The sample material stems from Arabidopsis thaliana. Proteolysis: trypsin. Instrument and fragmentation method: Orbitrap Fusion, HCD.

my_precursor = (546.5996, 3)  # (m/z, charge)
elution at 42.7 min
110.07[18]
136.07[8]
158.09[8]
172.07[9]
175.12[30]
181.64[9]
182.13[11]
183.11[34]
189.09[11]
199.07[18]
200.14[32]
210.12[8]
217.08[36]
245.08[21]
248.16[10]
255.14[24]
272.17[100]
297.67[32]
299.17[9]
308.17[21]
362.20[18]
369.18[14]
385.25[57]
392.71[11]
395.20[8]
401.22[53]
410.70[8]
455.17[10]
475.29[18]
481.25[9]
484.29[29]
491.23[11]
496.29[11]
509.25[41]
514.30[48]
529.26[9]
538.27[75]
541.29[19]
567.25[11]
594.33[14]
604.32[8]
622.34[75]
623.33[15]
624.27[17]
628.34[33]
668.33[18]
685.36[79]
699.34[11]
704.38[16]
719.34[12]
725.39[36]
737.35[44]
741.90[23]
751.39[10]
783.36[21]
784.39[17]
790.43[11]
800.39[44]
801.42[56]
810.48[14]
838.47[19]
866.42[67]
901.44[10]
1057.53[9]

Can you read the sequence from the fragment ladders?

The precursor is at m/z 546.5996, its charge is 3+, and its neutral mass is 1636.777 Da.

y ions: C-terminus first, starting mass water plus a proton (19.018):
y1 175.12: +156.10 = R
y2 272.17: +97.05 = P
y3 385.25: +113.08 = L/I
y4 514.30: +129.05 = E
y5 628.34: +114.04 = N
y6 685.36: +57.02 = G
y7 800.39: +115.03 = D
y8 901.44: +101.05 = T
Remaining mass between the last y ion and MH+: 736.34 = a stretch that the mass alone does not identify

The b ions, taken from the N-terminus, build up from a proton (1.007):
b 308.17: +307.16 = a stretch that the mass alone does not identify
b 395.20: +87.03 = S
b 509.25: +114.05 = tentatively N, or G + G
b 737.35: +228.10 = tentatively D + L/I, or E + V, or M + P, or N + N, order unknown

The steps fix <gap 307.16>S<gap 114.05><gap 228.10>TDGNELPR, where a mass stands for residues that they leave open. I and L are not distinguished.

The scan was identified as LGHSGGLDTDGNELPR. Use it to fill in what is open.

307.16: LGH, 307.164 by calculation
114.05: GG, 114.043 by calculation
228.10: LD, 228.111 by calculation
Its calculated mass is 1636.781 Da, and the precursor gives 1636.777.

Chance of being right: 0.99
Assignments:
175.12: y1+
272.17: y2+
385.25: y3+
514.30: y4+
628.34: y5+
685.36: y6+
800.39: y7+
901.44: y8+
308.17: b3+
395.20: b4+
509.25: b6+
737.35: b8+
369.18: b8++
158.09: y1-NH3+
255.14: y2-NH3+
496.29: y4-H2O+
668.33: y6-NH3+
783.36: y7-NH3+
491.23: b6-H2O+
604.32: b7-H2O+
719.34: b8-H2O+
410.70: b9-H2O++
481.25: a6+
172.07: int. GN
189.09: int. DT-CO
199.07: int. DT-H2O
217.08: int. DT
110.07: immonium H